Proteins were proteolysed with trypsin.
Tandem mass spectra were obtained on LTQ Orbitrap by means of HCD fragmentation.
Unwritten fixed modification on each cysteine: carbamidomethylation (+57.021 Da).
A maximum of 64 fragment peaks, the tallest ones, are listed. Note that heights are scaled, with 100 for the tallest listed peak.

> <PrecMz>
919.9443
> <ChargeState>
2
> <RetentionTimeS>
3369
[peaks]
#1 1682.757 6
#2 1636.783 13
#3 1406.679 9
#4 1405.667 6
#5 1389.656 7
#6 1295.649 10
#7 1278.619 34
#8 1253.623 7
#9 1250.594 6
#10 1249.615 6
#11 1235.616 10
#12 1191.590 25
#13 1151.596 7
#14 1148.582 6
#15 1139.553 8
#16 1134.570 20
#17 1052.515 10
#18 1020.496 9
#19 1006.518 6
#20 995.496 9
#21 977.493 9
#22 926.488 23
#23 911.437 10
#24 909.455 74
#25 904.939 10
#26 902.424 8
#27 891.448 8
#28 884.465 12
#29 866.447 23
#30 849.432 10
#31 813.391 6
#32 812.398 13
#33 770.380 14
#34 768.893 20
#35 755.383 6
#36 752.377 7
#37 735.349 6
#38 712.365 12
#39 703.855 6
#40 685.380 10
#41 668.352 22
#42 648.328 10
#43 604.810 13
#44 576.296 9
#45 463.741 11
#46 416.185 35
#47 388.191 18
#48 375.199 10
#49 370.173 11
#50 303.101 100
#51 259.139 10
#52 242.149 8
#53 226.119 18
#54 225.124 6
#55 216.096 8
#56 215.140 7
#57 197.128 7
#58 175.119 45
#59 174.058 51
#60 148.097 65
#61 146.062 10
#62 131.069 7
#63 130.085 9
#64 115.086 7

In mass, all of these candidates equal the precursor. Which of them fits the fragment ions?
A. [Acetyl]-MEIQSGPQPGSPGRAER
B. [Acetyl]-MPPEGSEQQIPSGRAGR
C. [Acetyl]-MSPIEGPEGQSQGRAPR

The answer is A.

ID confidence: high, 99%
Assigned peaks: 175.119 -> y1, 375.199 -> y3, 685.380 -> y6, 926.488 -> y9, 463.741 -> y9++, 1151.596 -> y11, 576.296 -> y11++, 604.810 -> y12++, 1295.649 -> y13, 648.328 -> y13++, 712.365 -> y14++, 768.893 -> y15++, 174.058 -> b1, 303.101 -> b2, 416.185 -> b3, 668.352 -> y6-NH3, 755.383 -> y7-NH3, 812.398 -> y8-NH3, 909.455 -> y9-NH3, 1134.570 -> y11-NH3, 1191.590 -> y12-NH3, 1278.619 -> y13-NH3, 1406.679 -> y14-NH3, 146.062 -> a1, 388.191 -> a3, 911.437 -> prec-NH3++, 216.096 -> internal-QS, 226.119 -> internal-PQ, 242.149 -> internal-IQ, 370.173 -> internal-QSGP